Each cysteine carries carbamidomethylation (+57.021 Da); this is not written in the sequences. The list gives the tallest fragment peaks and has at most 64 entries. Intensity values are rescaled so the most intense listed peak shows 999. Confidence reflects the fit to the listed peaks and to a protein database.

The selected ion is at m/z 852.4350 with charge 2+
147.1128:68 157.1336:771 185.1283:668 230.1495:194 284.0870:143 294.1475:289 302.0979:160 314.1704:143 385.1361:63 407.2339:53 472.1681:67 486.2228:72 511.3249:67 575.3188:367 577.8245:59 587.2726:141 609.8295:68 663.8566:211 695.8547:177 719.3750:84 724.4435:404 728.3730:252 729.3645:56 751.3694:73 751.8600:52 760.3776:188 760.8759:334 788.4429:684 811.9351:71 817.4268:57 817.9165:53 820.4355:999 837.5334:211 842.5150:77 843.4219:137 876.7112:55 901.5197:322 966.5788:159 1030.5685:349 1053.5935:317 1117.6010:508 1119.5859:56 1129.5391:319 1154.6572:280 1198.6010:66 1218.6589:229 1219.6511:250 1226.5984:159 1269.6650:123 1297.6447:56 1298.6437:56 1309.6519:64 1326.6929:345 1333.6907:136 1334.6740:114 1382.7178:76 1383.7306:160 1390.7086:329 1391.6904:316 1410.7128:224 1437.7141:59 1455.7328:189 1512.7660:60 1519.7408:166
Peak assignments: y1 = 147.1128, a2 = 157.1336, b2 = 185.1283, y2-CH4SO = 230.1495, internal EGD-H2O = 284.0870, y2 = 294.1475, internal EGD = 302.0979, b3 = 314.1704, y3 = 407.2339, b5 = 486.2228, y5-CH4SO = 511.3249, y5 = 575.3188, b6 = 587.2726, y11(2+) = 609.8295, y13-CH4SO(2+) = 663.8566, y13(2+) = 695.8547, y7-CH4SO = 724.4435, y14-CH4SO(2+) = 728.3730, y14-H2O(2+) = 751.3694, y14-NH3(2+) = 751.8600, y14(2+) = 760.3776, y14(2+) isotope = 760.8759, y7 = 788.4429, precursor-CH4SO(2+) = 820.4355, y8-CH4SO = 837.5334, precursor-H2O(2+) = 843.4219, y8 = 901.5197, y9-CH4SO = 966.5788, y9 = 1030.5685, y10 = 1117.6010, b11 = 1129.5391, y11-CH4SO = 1154.6572, a12 = 1198.6010, y11 = 1218.6589, b12 = 1226.5984, b13 = 1297.6447, b13 isotope = 1298.6437, y13-CH4SO = 1326.6929, y12 = 1333.6907, a14 = 1382.7178, y13 = 1390.7086, b14 = 1410.7128, y14 = 1519.7408
Possible sequences:
  ALEGDTSEIGRPAIM[+15.9949]K: 99%
Modifications: oxidation on M15; Mass error: -0.3 ppm; Share of listed intensity explained: 82%; Organism: Bdellovibrio bacteriovorus; Precursor neutral mass: 1702.855 Da; Residues the ladder does not order: A1-L2, G10-R11

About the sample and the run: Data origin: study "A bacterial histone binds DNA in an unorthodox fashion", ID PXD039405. Conditions of this sample: organism: Bdellovibrio bacteriovorus; material: cells; extract: whole cell extract; method: Q Exactive, HCD, 120 min gradient. The peptides result from digestion with trypsin. The spectra were recorded with HCD fragmentation.